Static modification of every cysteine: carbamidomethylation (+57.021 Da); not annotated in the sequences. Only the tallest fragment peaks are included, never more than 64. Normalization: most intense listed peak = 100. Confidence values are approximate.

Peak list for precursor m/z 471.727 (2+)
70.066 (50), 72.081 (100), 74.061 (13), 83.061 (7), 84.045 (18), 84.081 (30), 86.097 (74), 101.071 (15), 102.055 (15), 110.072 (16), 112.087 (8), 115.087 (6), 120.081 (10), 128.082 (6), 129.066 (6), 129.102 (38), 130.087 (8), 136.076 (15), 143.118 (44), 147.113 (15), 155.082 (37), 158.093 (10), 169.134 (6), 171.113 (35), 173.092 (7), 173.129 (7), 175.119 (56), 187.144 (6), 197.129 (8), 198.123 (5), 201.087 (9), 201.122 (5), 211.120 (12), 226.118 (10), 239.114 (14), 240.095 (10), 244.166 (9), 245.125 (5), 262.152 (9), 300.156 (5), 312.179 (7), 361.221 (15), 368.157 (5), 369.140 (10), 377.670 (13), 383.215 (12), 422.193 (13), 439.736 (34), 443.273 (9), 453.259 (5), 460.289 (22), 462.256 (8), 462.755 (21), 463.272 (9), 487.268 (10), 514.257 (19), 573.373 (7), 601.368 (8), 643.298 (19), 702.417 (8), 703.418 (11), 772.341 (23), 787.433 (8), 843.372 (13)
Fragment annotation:
72.081  imm. V
84.045  imm. E-H2O
102.055  imm. E
110.072  imm. H
112.087  imm. R-NH3
143.118  a2+
158.093  y1-NH3+
171.113  b2+
175.119  y1+
300.156  b3+
312.179  y2+
377.670  y6-H2O++
383.215  y3+
422.193  y7++
514.257  y4+
643.298  y5+
772.341  y6+
843.372  y7+
Putative peptide: VAEEMAHR
Probability: 0.99
Modified residues: none; Chemical formula: C38H63N13O13S; Monoisotopic mass: 941.4389 Da; Explained intensity: 40%; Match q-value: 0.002; From protein: Formin-binding protein 1-like (FNBP1L, Q5T0N5); Cleavage: one end was not made by the enzyme

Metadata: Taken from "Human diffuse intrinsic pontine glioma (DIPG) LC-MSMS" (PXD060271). In terms of species, the sample is from Homo sapiens. The digesting enzyme was trypsin. Acquisition: HCD on Q Exactive HF.